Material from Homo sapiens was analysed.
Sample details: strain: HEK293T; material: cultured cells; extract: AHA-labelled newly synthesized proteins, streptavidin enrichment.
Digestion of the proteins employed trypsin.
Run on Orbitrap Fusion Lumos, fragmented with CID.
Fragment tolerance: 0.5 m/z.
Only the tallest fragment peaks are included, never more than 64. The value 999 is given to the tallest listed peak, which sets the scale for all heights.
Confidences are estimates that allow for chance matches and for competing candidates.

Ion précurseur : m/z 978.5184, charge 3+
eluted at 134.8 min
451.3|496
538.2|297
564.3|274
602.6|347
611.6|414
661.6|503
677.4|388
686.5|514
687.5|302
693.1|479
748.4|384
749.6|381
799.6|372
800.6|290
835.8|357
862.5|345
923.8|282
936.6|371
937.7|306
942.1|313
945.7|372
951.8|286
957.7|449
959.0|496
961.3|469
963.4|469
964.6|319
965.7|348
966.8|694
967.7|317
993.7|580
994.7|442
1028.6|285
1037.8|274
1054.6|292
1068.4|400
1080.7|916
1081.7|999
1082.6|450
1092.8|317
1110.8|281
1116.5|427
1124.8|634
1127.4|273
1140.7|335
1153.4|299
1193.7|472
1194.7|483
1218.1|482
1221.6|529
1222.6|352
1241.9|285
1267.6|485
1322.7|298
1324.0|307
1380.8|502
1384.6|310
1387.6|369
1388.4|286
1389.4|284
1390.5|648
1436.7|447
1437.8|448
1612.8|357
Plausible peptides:
- (+304.21)-MQLANTEEYIDGALSGHLGEVLIR: firm
PTMs: a TMTpro tag on the N-terminus
Calculated monoisotopic mass: 2932.5289 Da
Precursor error: +1.5 ppm
Bond coverage: 21 of 23
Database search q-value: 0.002
Protein: Small nuclear ribonucleoprotein F (SNRPF, P62306)
Residues: 42-65
Neutral mass: 2932.533 Da
Termini: one end was not made by the enzyme
Order taken from the database: M1-Q2, I23-R24
Explained peaks: 564.3 (b2); 661.6 (y13^2+); 677.4 (b3); 686.5 (y6); 687.5 (y6 13C); 748.4 (b4); 799.6 (y7); 835.8 (b12^2+); 862.5 (b5); 936.6 (y8); 963.4 (b6); 964.6 (b6 13C); 993.7 (y9); 994.7 (y9 13C); 1068.4 (b17^2+); 1080.7 (y10); 1092.8 (b7); 1124.8 (b18^2+); 1153.4 (b19^2+); 1193.7 (y11); 1218.1 (b20^2+); 1221.6 (b8); 1222.6 (b8 13C); 1267.6 (b21^2+); 1324.0 (b22^2+); 1384.6 (b9); 1436.7 (y14); 1437.8 (y14 13C); 1612.8 (b11)